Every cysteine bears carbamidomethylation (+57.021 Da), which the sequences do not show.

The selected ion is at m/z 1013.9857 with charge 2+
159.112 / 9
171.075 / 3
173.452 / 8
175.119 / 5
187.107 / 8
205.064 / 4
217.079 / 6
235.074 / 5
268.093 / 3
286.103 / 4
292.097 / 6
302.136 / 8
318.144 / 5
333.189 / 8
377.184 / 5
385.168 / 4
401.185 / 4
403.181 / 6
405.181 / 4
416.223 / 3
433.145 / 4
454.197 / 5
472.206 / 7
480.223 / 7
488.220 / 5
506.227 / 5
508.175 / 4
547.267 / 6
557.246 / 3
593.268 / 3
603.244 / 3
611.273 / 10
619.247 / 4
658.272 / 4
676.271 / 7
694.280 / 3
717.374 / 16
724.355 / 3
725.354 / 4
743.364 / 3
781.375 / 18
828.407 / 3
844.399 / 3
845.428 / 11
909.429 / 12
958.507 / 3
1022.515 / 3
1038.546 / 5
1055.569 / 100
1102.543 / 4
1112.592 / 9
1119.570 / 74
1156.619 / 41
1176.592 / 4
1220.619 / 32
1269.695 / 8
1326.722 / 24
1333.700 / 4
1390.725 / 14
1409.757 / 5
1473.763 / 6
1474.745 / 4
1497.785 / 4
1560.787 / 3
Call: SVDTSM(+15.99)GLTPLQGLMM(+15.99)GTR (0.95)
Modifications: oxidation on M6 and oxidation on M16 | Calculated mass: 2025.9533 Da | Bond coverage: 15 of 18 | Source protein: Acetate kinase (ackA, Q8RED7) | Location: 223-241 | Taxon: Fusobacterium nucleatum | Measured neutral mass: 2025.957 Da | Stretches of unproven order: S1-V2, S5-M6, G17-T18
Peak assignments: 159.112 is a2 | 175.119 is y1 | 187.107 is b2 | 205.064 is M(+15.99)G internal | 235.074 is SM(+15.99) internal | 292.097 is SM(+15.99)G internal | 302.136 is b3 | 333.189 is y3 | 385.168 is b4-H2O | 403.181 is b4 | 405.181 is SM(+15.99)GL internal | 472.206 is b5-H2O | 480.223 is y4 | 547.267 is y5-CH4SO | 611.273 is y5 | 619.247 is b6-H2O | 676.271 is b7-H2O | 694.280 is b7 | 717.374 is y7-CH4SO | 724.355 is y6 | 743.364 is b8-CH4SO | 781.375 is y7 | 845.428 is y8-CH4SO | 909.429 is y8 | 1022.515 is y9 | 1055.569 is y10-CH4SO | 1102.543 is y10-NH3 | 1119.570 is y10 | 1156.619 is y11-CH4SO | 1220.619 is y11 | 1269.695 is y12-CH4SO | 1326.722 is y13-CH4SO | 1333.700 is y12 | 1390.725 is y13 | 1473.763 is y14-CH4SO | 1560.787 is y15-CH4SO

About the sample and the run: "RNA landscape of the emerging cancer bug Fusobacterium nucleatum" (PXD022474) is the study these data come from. Source organism: Fusobacterium nucleatum subsp. nucleatum ATCC 23726. Sample conditions: strain: ATCC 23726. Digest: trypsin. Instrument: Orbitrap Fusion; fragmentation: HCD.